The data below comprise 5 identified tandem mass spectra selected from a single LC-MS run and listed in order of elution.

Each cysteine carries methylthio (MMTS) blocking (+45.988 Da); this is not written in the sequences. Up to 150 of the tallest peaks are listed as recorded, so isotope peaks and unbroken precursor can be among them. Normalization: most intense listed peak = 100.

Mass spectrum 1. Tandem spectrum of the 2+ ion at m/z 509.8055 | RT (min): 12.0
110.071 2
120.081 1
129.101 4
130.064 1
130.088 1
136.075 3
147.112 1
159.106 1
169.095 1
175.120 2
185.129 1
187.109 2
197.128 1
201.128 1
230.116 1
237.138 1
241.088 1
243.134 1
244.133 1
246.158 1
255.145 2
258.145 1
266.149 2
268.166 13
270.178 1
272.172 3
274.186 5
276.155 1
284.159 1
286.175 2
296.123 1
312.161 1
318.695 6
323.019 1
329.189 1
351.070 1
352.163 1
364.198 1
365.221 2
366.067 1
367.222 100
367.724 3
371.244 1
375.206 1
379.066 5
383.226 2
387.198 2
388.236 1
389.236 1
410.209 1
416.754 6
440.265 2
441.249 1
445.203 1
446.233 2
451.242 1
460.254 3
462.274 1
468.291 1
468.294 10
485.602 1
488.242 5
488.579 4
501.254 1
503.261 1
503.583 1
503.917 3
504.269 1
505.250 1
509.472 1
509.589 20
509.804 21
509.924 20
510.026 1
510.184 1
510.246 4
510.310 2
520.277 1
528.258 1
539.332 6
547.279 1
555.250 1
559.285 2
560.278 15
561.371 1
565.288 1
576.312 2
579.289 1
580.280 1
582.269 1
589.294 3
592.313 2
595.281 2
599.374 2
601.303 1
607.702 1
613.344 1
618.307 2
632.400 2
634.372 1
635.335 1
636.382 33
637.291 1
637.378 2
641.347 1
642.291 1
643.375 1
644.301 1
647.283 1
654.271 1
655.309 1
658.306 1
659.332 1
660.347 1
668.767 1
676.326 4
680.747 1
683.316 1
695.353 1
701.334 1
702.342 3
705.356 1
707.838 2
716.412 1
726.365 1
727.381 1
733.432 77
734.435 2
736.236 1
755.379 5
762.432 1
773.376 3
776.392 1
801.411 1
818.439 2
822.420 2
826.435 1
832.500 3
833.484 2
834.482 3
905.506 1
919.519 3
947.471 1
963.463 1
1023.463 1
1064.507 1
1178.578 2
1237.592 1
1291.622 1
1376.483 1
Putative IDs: {"VSVPPAPVPR": "99%"}
Annotation:
  169.095 b(2)-H2O
  175.120 y(1)
  187.109 b(2)
  197.128 internal-VP
  255.145 y(2)-NH3
  266.149 internal-PPA
  268.166 b(3)-H2O
  272.172 y(2)
  284.159 internal-SVP
  286.175 b(3)
  318.695 y(6) 2+
  365.221 b(4)-H2O
  367.222 y(7) 2+
  367.724 y(7) 2+ 13C
  371.244 y(3)
  383.226 b(4)
  416.754 y(8) 2+
  462.274 b(5)-H2O
  468.294 y(4)
  509.804 parent 2+
  539.332 y(5)
  636.382 y(6)
  716.412 y(7)-NH3
  733.432 y(7)
  734.435 y(7) 13C
  832.500 y(8)
  919.519 y(9)
Likely co-fragmented peptide: INVHQYPSEADVR, 3+, precursor 509.92. Ions: y(2) 274.186, y(4) 460.254, y(5) 589.294, y(6) 676.326, b(6) 755.379, y(7) 773.376, y(9) 1064.507

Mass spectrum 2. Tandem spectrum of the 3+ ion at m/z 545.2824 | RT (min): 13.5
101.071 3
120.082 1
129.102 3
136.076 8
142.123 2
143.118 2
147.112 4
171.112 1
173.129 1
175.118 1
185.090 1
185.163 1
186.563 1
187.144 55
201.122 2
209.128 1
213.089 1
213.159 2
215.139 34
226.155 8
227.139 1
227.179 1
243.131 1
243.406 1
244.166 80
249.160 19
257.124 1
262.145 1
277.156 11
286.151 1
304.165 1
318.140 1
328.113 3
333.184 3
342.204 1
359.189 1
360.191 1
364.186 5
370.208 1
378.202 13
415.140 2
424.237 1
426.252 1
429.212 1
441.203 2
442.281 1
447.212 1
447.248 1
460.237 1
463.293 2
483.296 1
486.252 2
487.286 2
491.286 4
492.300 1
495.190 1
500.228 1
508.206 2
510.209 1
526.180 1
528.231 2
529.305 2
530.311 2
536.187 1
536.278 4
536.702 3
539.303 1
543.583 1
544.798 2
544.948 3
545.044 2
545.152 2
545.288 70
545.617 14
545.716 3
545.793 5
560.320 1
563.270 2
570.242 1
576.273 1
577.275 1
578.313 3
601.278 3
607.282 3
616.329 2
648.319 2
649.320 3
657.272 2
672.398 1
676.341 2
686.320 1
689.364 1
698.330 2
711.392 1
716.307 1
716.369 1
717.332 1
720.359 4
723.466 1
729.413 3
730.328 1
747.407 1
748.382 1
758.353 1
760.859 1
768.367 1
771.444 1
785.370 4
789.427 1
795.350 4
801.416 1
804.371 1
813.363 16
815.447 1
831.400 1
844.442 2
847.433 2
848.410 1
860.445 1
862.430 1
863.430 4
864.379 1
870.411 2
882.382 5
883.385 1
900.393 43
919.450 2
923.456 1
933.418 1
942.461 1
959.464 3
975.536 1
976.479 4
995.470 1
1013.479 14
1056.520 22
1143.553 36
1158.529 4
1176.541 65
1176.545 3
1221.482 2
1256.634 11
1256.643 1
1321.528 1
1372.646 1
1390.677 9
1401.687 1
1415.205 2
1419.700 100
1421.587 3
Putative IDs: {"TIYISPDDLEKDPK": "99%"}
Annotation:
  129.102 y(1)-H2O
  136.076 Imm-Y
  147.112 y(1)
  173.129 internal-IS-CO
  185.090 internal-SP
  187.144 a(2)
  201.122 internal-IS
  215.139 b(2)
  226.155 y(2)-H2O
  227.139 y(2)-NH3
  243.131 internal-LE
  244.166 y(2)
  249.160 internal-IY-CO
  277.156 internal-IY
  328.113 internal-PDD
  359.189 y(3)
  364.186 internal-YIS
  378.202 b(3)
  463.293 a(4)
  486.252 internal-DLEK
  487.286 y(4)
  491.286 b(4)
  563.270 y(10)-H2O 2+
  570.242 internal-PDDLE
  578.313 b(5)
  616.329 y(5)
  698.330 internal-PDDLEK
  729.413 y(6)
  844.442 y(7)
  959.464 y(8)
  1056.520 y(9)
  1143.553 y(10)
  1256.634 y(11)
  1372.646 b(12)-H2O
  1390.677 b(12)
  1401.687 y(12)-H2O
  1419.700 y(12)

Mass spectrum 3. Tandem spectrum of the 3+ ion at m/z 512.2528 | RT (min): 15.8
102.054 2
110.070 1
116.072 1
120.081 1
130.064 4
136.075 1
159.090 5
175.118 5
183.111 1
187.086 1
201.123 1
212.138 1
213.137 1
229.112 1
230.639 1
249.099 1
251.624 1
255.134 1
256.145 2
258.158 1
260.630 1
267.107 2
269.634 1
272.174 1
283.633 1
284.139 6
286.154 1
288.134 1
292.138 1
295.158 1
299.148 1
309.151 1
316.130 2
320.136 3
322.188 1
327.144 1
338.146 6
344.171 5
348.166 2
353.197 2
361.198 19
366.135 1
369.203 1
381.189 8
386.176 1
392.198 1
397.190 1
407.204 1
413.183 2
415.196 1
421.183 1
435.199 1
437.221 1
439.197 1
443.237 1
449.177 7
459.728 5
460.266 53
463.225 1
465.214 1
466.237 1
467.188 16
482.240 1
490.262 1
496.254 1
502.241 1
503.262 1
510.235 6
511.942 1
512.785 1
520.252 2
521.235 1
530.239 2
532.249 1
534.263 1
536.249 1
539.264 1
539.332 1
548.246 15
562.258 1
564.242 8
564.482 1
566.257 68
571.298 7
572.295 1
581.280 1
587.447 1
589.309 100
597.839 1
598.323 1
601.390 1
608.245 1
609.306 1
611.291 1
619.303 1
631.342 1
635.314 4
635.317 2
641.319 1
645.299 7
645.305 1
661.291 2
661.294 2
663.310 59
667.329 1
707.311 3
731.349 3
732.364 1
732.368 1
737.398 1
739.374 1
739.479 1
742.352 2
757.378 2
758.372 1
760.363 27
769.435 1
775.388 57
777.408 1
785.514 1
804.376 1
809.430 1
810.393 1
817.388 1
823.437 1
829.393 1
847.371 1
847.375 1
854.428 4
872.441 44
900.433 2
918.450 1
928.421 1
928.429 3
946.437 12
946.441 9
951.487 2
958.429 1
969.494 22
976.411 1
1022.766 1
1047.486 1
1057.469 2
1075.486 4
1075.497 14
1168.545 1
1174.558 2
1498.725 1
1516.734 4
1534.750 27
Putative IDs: {"EAHEVPPWEVWR": "99%"}
Annotation:
  102.054 a(1)
  110.070 Imm-H
  159.090 Imm-W
  175.118 y(1)
  230.639 y(3) 2+
  249.099 internal-HE-H2O
  256.145 internal-PW-CO
  267.107 internal-HE
  283.633 b(5) 2+
  284.139 internal-PW
  286.154 y(4)-H2O 2+
  288.134 internal-WE-CO
  295.158 y(4) 2+
  316.130 internal-WE
  320.136 b(3)-H2O
  338.146 b(3)
  344.171 y(2)-NH3
  361.198 y(2)
  381.189 internal-PPW
  397.190 internal-WEV-H2O
  413.183 internal-PWE
  415.196 internal-WEV
  439.197 a(4)
  443.237 y(3)-NH3
  449.177 b(4)-H2O
  460.266 y(3)
  467.188 b(4)
  510.235 internal-PPWE
  548.246 b(5)-H2O
  566.257 b(5)
  571.298 y(4)-H2O
  589.309 y(4)
  609.306 internal-PPWEV
  635.314 a(6)
  645.299 b(6)-H2O
  663.310 b(6)
  732.368 a(7)
  742.352 b(7)-H2O
  757.378 y(5)-H2O
  760.363 b(7)
  775.388 y(5)
  854.428 y(6)-H2O
  872.441 y(6)
  918.450 a(8)
  928.429 b(8)-H2O
  946.441 b(8)
  951.487 y(7)-H2O
  969.494 y(7)
  1047.486 a(9)
  1057.469 b(9)-H2O
  1075.486 b(9)
  1174.558 b(10)
  1534.750 parent

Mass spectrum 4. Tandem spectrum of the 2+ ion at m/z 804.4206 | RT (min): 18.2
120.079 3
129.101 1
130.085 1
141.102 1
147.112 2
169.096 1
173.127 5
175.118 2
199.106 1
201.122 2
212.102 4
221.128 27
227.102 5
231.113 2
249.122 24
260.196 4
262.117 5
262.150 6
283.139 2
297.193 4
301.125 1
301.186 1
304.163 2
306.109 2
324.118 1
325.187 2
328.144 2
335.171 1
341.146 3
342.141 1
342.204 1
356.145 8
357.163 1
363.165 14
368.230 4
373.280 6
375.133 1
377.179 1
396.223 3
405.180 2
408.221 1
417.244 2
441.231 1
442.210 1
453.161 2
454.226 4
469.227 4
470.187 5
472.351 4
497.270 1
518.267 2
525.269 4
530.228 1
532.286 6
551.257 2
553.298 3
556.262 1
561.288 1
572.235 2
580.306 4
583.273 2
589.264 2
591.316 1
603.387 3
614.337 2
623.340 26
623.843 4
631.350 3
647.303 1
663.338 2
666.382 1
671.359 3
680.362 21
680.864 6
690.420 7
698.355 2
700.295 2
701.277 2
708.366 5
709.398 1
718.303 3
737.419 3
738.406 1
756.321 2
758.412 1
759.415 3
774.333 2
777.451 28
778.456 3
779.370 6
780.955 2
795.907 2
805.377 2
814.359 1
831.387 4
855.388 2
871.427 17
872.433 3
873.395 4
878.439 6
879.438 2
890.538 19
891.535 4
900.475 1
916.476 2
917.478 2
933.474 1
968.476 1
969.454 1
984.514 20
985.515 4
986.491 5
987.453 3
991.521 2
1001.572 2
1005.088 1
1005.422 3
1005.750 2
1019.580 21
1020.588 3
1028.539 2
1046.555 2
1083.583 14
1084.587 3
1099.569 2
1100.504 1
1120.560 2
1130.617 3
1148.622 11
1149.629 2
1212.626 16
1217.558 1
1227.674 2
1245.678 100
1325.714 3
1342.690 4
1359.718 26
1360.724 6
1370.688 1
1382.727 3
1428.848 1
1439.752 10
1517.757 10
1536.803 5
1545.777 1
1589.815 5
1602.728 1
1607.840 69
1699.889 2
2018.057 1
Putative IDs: {"APGGLEVIYQYIER": "90%"}
Annotation:
  141.102 a(2)
  169.096 b(2)
  175.118 y(1)
  283.139 b(4)
  304.163 y(2)
  368.230 a(5)
  396.223 b(5)
  417.244 y(3)
  497.270 a(6)
  525.269 b(6)
  580.306 y(4)
  708.366 y(5)
  737.419 b(8)
  795.907 parent-NH3 2+
  871.427 y(6)
  872.433 y(6) 13C
  900.475 b(9)
  984.514 y(7)
  985.515 y(7) 13C
  1028.539 b(10)
  1083.583 y(8)
  1084.587 y(8) 13C
  1212.626 y(9)
  1325.714 y(10)
  1382.727 y(11)
  1439.752 y(12)
  1536.803 y(13)
  1607.840 parent
Likely co-fragmented peptide: TFNPEEISSMVLLK, 2+, precursor 804.42. Ions: y(1) 147.112, b(2) 249.122, y(2) 260.196, b(3) 363.165, y(3) 373.280, y(4) 472.351, b(5) 589.264, y(5) 603.387, y(6) 690.420, b(6) 718.303, y(7) 777.451, b(7) 831.387, y(8) 890.538, y(9) 1019.580, y(10) 1148.622, y(11) 1245.678, y(12) 1359.718

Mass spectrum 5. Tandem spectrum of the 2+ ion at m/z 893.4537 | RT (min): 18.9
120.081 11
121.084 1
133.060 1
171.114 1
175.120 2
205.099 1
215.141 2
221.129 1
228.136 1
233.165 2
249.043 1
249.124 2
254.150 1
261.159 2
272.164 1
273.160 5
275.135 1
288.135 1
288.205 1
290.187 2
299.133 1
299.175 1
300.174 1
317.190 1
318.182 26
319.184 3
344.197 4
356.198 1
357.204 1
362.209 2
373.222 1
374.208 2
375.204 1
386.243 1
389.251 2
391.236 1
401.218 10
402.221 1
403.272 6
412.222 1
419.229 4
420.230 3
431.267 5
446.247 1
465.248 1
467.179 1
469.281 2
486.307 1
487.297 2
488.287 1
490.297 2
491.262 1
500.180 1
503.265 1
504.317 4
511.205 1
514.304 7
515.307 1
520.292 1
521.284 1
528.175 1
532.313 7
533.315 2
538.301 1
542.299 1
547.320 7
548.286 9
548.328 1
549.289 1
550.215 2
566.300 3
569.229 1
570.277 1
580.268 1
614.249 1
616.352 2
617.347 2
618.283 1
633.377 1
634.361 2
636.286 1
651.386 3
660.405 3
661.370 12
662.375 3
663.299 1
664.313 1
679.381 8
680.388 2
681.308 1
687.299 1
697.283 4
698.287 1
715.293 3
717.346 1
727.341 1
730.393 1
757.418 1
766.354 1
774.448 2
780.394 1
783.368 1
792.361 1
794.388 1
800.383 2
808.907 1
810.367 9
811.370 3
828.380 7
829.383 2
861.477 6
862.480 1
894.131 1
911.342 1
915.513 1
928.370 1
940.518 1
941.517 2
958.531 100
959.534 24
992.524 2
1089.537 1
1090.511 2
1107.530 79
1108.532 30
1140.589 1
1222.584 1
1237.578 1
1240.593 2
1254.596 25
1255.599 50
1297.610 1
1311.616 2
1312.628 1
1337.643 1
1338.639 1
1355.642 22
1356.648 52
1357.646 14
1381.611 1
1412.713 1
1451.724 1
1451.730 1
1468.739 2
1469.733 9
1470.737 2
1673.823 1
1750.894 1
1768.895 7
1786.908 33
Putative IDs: {"LGFLTFCPSNLGTTIR": "99%"}
Annotation:
  120.081 Imm-F
  121.084 Imm-F 13C
  171.114 b(2)
  175.120 y(1)
  205.099 internal-GF
  215.141 internal-LT
  221.129 internal-TF-CO
  228.136 internal-NL
  233.165 internal-FL-CO
  249.124 internal-TF
  261.159 internal-FL
  288.205 y(2)
  290.187 a(3)
  299.133 internal-PSN
  300.174 b(3)-H2O
  318.182 b(3)
  319.184 b(3) 13C
  344.197 internal-FLT-H2O
  362.209 internal-FLT
  389.251 y(3)
  403.272 a(4)
  412.222 internal-PSNL
  419.229 internal-GFLT
  431.267 b(4)
  490.297 y(4)
  504.317 a(5)
  511.205 internal-LTFC
  514.304 b(5)-H2O
  515.307 b(5)-H2O 13C
  532.313 b(5)
  533.315 b(5) 13C
  547.320 y(5)
  548.328 y(5) 13C
  651.386 a(6)
  660.405 y(6)
  661.370 b(6)-H2O
  662.375 b(6)-H2O 13C
  679.381 b(6)
  680.388 b(6) 13C
  757.418 y(7)-NH3
  774.448 y(7)
  800.383 a(7)
  810.367 b(7)-H2O
  811.370 b(7)-H2O 13C
  828.380 b(7)
  829.383 b(7) 13C
  861.477 y(8)
  862.480 y(8) 13C
  940.518 y(9)-H2O
  958.531 y(9)
  959.534 y(9) 13C
  1090.511 y(10)-NH3
  1107.530 y(10)
  1108.532 y(10) 13C
  1237.578 y(11)-NH3
  1254.596 y(11)
  1337.643 y(12)-H2O
  1338.639 y(12)-H2O 13C
  1355.642 y(12)
  1468.739 y(13)

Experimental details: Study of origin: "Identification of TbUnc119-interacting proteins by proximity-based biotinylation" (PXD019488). The sample was sourced from Trypanosoma brucei. Sample conditions: strain: procyclic form; material: cells; genotype: N-terminal BioID2 fusion of TbUnc119 (3HA-BioID2-TbUnc119), cumate-inducible; treatment: proximity biotinylation bait: TbUnc119; extract: streptavidin affinity-purified biotinylated proteins, on-bead trypsin digest. Proteins were cut into peptides with trypsin. Instrument | TripleTOF 5600.